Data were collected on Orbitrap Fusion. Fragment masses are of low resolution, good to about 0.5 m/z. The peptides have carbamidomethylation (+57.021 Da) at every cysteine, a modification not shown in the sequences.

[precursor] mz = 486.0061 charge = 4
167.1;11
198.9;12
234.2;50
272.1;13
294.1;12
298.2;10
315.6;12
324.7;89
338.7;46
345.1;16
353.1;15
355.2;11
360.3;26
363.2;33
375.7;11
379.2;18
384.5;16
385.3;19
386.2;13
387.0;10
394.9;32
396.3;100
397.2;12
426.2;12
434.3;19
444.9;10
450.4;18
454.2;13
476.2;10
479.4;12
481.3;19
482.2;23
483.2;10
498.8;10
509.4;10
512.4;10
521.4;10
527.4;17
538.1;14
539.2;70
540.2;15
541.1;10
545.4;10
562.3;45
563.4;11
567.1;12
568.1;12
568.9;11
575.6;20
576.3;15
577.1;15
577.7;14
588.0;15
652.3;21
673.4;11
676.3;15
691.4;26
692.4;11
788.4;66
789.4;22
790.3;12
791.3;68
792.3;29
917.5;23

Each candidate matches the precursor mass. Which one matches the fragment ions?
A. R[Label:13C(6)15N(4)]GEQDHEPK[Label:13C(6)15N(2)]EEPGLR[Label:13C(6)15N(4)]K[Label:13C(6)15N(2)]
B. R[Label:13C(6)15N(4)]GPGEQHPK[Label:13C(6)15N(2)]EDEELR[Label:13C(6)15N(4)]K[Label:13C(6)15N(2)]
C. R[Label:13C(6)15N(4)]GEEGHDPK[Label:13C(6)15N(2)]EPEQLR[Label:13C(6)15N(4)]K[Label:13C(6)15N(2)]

R[Label:13C(6)15N(4)]GEEGHDPK[Label:13C(6)15N(2)]EPEQLR[Label:13C(6)15N(4)]K[Label:13C(6)15N(2)], choice C.

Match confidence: 99%
Fragment annotation: b6²⁺ at 338.7, b3 at 353.1, y6²⁺ at 394.9, b7²⁺ at 396.3, y3 at 434.3, b8²⁺ at 444.9, a4 at 454.2, b4 at 482.2, b4+i at 483.2, y8²⁺ at 527.4, b5 at 539.2, b5+i at 540.2, y4-NH3 at 545.4, y4 at 562.3, y4+i at 563.4, y9²⁺ at 576.3, y5-H2O at 673.4, b6 at 676.3, y5 at 691.4, y5+i at 692.4, y6 at 788.4, y6+i at 789.4, b7 at 791.3, b7+i at 792.3, y7 at 917.5